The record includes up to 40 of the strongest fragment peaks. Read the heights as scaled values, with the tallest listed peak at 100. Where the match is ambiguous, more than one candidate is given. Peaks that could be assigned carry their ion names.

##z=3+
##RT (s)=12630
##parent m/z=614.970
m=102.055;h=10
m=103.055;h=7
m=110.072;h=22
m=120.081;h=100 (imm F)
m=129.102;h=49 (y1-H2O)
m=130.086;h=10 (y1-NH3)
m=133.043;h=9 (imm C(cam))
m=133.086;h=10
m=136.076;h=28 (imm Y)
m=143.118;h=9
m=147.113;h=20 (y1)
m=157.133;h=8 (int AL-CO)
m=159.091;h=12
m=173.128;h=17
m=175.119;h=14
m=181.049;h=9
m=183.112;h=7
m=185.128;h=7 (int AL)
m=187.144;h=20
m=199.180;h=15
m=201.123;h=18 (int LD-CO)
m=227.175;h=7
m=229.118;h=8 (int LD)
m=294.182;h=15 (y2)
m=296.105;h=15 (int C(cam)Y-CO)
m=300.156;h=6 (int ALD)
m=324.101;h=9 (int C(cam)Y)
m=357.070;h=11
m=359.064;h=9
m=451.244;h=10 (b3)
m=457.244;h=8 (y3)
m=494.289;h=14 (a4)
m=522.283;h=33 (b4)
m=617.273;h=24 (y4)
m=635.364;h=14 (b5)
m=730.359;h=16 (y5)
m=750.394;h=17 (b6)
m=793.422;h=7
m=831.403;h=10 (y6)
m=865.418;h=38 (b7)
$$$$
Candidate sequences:
* RFFALDDFTIC(cam)YFK, confident, 99%
Residues whose order the peaks leave open: R1-F3

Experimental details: organism=Homo sapiens. Sample conditions: material: peripheral blood mononuclear cells; treatment: untreated control; extract: cytoplasmic proteins; method: LC-MS/MS, Q Exactive. Digested with trypsin. Acquired with HCD fragmentation.